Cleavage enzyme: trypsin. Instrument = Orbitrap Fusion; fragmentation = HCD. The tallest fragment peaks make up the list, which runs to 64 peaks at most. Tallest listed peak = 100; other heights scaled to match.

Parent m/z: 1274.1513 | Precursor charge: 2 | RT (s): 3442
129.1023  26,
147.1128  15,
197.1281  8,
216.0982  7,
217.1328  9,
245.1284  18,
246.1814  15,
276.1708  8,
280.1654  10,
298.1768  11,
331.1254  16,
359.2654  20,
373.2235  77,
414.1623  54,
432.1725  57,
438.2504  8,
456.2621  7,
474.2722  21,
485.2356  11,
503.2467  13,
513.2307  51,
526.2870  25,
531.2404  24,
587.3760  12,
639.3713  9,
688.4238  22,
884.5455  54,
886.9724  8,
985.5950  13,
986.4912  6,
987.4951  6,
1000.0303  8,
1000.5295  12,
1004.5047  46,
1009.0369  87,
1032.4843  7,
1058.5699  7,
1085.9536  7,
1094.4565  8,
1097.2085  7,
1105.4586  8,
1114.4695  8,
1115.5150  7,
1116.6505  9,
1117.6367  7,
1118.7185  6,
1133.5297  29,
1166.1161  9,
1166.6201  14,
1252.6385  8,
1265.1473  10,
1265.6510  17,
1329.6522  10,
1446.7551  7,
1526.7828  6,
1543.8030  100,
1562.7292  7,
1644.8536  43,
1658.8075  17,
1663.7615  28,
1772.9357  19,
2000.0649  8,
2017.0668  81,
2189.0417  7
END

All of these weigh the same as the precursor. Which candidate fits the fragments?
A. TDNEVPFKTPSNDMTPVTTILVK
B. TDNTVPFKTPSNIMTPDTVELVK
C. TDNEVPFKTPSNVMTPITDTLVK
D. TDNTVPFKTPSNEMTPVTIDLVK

It's D: TDNTVPFKTPSNEMTPVTIDLVK.

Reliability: 0.99
Peak annotations:
y1-H2O	129.1023
y1	147.1128
int. VP	197.1281
int. NT	216.0982
int. PF-CO	217.1328
int. PF	245.1284
y2	246.1814
int. FK	276.1708
int. TVP-H2O	280.1654
int. TVP	298.1768
b3	331.1254
y3	359.2654
int. PFK	373.2235
b4-H2O	414.1623
b4	432.1725
int. PFKT	474.2722
a5	503.2467
b5-H2O	513.2307
int. PVTID	526.2870
b5	531.2404
y5	587.3760
int. PVTIDL	639.3713
y6	688.4238
y8	884.5455
y16^2	886.9724
y9	985.5950
b9-H2O	986.4912
b9-H2O 13C	987.4951
y18-H2O^2	1000.0303
y18-NH3^2	1000.5295
b9	1004.5047
y18^2	1009.0369
y19^2	1058.5699
y21^2	1166.1161
y21^2 13C	1166.6201
p-H2O^2	1265.1473
p-NH3^2	1265.6510
y13	1446.7551
y14-NH3	1526.7828
y14	1543.8030
b14	1562.7292
y15	1644.8536
b15	1663.7615
y16	1772.9357
y18	2017.0668
b20	2189.0417